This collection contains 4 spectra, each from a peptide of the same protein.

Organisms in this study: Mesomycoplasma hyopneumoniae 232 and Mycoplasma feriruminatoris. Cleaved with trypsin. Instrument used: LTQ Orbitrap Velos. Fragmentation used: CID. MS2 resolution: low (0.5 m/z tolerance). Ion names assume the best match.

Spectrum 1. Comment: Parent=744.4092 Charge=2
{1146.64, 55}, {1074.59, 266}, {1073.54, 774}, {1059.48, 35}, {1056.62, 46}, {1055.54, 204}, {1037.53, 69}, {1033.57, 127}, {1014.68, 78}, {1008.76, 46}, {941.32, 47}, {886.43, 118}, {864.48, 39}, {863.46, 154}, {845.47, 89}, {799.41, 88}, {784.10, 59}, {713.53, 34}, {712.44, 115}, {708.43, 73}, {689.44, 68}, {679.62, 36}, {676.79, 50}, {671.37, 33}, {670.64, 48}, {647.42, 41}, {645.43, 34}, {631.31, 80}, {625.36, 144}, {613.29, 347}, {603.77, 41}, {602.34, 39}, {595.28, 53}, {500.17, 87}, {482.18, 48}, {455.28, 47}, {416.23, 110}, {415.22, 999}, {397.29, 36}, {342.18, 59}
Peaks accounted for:
415.22	y4
625.36	y6 +PI
712.44	y7 +S
799.41	y8 +S
886.43	y9 +S
1033.57	y10 +F
1146.64	y11 +I
342.18	b3 +DLI
455.28	b4 +I
602.34	b5 +F
689.44	b6 +S
863.46	b8 +SS
1073.54	b10 +PI
397.29	y4-H2O
671.37	b6-H2O
845.47	b8-H2O
1055.54	b10-H2O
416.23	y4 isotope
713.53	y7 isotope
864.48	b8 isotope
1056.62	b10-H2O isotope
1074.59	b10 isotope
Best match: DLIIFSSSPIPGNK
Probability: 99%
Next best: none found

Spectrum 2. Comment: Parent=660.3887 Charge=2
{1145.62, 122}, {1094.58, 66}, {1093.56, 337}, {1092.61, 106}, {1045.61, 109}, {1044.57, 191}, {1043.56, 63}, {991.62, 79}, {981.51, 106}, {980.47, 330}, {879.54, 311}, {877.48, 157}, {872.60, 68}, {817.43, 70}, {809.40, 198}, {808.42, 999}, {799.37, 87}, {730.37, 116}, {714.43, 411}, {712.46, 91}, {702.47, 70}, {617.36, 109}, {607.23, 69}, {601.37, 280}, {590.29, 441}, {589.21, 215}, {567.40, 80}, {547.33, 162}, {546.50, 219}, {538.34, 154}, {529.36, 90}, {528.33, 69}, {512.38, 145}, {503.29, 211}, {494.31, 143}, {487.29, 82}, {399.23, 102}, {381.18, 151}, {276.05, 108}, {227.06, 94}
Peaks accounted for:
276.05	y2 +TR
503.29	y4 +NL
590.29	y5 +S
808.42	y7 +FA
879.54	y8 +A
980.47	y9 +T
1093.56	y10 +I
227.06	b2 +II
512.38	b5 +ITA
730.37	b7 +FA
817.43	b8 +S
1044.57	b10 +NL
1145.62	b11 +T
538.34	y10-H2O++
494.31	b5-H2O
712.46	b7-H2O
799.37	b8-H2O
702.47	a7
809.40	y7 isotope
981.51	y9 isotope
1045.61	b10 isotope
1094.58	y10 isotope
Best match: IIITAFASNLTR
Probability: 99%
Next best: none found

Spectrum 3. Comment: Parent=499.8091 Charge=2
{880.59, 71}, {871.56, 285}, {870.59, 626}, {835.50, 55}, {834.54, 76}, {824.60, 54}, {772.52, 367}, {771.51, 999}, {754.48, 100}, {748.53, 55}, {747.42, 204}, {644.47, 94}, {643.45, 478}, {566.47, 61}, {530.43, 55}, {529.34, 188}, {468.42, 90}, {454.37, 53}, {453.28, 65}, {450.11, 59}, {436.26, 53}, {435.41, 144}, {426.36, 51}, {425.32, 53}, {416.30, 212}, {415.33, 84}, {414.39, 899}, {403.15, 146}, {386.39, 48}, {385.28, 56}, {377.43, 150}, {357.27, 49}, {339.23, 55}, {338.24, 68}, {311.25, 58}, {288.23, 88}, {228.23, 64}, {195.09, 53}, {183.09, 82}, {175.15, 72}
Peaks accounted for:
175.15	y1 +R
288.23	y2 +I
416.30	y3 +Q
529.34	y4 +L
643.45	y5 +N
771.51	y6 +Q
870.59	y7 +V
228.23	b2 +KV
824.60	b7
754.48	y6-NH3
338.24	b3-H2O
453.28	b4-NH3
566.47	b5-NH3
530.43	y4 isotope
644.47	y5 isotope
772.52	y6 isotope
871.56	y7 isotope
Best match: KVQNLQIR
Probability: 99%
Next best: none found

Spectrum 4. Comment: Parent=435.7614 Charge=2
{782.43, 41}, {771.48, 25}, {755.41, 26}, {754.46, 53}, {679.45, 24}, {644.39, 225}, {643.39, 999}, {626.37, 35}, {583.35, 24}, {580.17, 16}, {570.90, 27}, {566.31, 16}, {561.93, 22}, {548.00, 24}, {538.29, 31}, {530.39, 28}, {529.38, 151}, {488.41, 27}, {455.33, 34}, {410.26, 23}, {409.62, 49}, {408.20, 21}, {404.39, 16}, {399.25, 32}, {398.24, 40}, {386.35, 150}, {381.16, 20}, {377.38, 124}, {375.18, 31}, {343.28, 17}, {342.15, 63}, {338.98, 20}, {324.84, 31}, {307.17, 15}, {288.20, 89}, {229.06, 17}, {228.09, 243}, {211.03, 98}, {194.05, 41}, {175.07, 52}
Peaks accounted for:
175.07	y1 +R
288.20	y2 +I
529.38	y4 +LQ
643.39	y5 +N
771.48	y6 +Q
386.35	y6++
228.09	b2 +VQ
342.15	b3 +N
455.33	b4 +L
583.35	b5 +Q
398.24	y3-H2O
626.37	y5-NH3
754.46	y6-NH3
211.03	b2-NH3
566.31	b5-NH3
679.45	b6-NH3
530.39	y4 isotope
644.39	y5 isotope
755.41	y6-NH3 isotope
Best match: VQNLQIR
Probability: 99%
Next best: none found

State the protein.
Serine protease, subtilase family active site (mhp287, Q601B5, Mesomycoplasma hyopneumoniae).

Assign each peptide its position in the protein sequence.
IIITAFASNLTR (226-237), DLIIFSSSPIPGNK (324-337), KVQNLQIR (624-631), VQNLQIR (625-631).

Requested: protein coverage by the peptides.
That is 34 of 813 residues, so 4%.